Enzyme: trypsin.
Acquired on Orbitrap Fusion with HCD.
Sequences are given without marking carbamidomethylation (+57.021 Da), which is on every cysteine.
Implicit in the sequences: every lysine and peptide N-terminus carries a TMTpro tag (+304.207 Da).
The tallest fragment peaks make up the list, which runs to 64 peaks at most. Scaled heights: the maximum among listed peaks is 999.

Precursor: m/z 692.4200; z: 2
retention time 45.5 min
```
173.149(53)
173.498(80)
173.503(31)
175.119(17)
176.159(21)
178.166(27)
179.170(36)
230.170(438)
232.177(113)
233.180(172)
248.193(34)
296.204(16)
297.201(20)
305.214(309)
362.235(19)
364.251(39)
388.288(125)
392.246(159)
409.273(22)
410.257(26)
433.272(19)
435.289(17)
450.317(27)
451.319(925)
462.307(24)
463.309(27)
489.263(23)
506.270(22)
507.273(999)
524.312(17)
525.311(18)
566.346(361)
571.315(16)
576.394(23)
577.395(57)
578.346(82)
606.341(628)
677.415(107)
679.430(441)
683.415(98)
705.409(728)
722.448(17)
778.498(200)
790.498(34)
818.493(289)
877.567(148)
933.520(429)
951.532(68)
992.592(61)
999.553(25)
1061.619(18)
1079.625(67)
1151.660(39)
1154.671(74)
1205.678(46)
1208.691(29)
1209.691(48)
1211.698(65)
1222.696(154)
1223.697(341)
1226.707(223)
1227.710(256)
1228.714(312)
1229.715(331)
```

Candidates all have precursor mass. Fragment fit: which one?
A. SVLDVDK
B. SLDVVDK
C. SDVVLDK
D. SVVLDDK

Pick C, SDVVLDK.

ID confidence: very high
Fragment annotation:
ion	m/z
cleaved tag	305.214
a1	364.251
b1	392.246
y1	451.319
b2-H2O	489.263
b2	507.273
y2	566.346
a3	578.346
b3	606.341
a4	677.415
y3	679.430
p-H2O++	683.415
b4	705.409
y4	778.498
a5	790.498
b5	818.493
y5	877.567
b6	933.520
y6	992.592